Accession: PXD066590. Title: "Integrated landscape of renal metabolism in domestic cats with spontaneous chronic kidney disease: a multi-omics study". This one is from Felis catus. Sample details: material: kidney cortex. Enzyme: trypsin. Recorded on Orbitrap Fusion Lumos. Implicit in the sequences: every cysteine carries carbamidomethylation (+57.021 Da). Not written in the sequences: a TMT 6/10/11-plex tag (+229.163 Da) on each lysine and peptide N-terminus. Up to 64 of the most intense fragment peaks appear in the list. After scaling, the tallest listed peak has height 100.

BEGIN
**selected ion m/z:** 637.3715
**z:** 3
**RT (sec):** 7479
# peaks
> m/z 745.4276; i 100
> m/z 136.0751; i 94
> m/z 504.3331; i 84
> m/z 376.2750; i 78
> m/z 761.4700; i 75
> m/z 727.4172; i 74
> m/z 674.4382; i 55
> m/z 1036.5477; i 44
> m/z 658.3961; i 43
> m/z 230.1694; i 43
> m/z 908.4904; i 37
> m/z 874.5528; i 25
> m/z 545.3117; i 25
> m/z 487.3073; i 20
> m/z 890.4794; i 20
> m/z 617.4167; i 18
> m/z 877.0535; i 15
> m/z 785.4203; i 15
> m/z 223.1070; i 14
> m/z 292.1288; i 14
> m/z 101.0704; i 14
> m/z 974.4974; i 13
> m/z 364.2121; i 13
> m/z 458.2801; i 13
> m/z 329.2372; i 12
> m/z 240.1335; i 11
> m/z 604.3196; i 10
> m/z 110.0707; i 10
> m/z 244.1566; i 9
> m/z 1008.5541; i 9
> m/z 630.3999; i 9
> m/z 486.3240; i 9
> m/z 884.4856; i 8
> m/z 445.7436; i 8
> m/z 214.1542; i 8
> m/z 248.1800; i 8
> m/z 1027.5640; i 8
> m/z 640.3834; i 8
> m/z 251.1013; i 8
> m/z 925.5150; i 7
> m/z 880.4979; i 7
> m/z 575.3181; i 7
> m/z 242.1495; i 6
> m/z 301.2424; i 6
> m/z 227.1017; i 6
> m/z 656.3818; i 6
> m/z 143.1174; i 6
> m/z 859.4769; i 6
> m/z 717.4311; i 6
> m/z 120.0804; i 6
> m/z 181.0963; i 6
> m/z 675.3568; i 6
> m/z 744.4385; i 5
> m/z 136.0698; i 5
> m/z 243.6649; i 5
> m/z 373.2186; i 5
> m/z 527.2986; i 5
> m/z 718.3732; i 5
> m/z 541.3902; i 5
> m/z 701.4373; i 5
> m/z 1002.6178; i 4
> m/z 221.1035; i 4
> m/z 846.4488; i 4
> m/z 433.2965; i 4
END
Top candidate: VESLSYQLSGLQK (confidence 0.99)
Modifications: only the fixed ones; Chemical formula: C80[13C]8H146N18[15N]2O26; Precursor error: +0.0 ppm; Matched intensity: 82%; Backbone bonds with an ion: 12 of 12; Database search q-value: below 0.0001; Protein match: Lamin B2 (LMNB2, A0ABI7YKX7); Residues: 326-338; Protein's organism: Felis catus; Precursor neutral mass: 1909.093 Da
Peak labels:
ion	m/z
Q immonium	101.0704
Y immonium	136.0751
internal QL-CO	214.1542
internal SY-CO	223.1070
cleaved tag	230.1694
internal QL	242.1495
y2-NH3²⁺	244.1566
internal SY	251.1013
internal YQ	292.1288
a1	301.2424
b1	329.2372
y1	376.2750
b2	458.2801
y2-H2O	486.3240
y2-NH3	487.3073
y2	504.3331
b3-H2O	527.2986
b3	545.3117
y3	617.4167
a4	630.3999
b4-H2O	640.3834
b4	658.3961
y4	674.4382
a5	717.4311
b5-H2O	727.4172
y5-NH3	744.4385
b5	745.4276
y5	761.4700
y6	874.5528
a6	880.4979
b6-H2O	890.4794
b6	908.4904
y7	1002.6178
a7	1008.5541
b7	1036.5477